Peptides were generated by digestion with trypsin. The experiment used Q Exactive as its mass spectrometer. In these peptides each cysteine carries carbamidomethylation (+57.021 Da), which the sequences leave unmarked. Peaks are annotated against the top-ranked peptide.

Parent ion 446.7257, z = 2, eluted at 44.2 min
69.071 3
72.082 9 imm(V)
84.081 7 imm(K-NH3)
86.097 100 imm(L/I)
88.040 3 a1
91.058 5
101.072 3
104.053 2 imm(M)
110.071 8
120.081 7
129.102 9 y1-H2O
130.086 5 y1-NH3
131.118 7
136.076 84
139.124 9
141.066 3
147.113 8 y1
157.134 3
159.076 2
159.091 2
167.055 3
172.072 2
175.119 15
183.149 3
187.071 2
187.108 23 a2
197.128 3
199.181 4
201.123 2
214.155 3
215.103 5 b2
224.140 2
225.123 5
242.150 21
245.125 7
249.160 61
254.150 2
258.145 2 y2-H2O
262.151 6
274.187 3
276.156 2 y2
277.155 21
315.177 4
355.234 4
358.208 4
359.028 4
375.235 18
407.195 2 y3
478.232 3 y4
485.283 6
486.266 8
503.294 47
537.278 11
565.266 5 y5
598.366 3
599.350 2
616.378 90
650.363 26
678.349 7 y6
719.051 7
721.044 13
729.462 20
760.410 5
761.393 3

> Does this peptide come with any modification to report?
None.

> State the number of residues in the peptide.
8 residues in total.

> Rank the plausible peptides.
DVLSAMEK, 0.99
Probable second peptide in the scan: YLIQISR, 2+, precursor 446.77. Ions: y1 175.119, y2 262.151, b2 277.155, y3 375.235, y4 503.294, y5 616.378, y6 729.462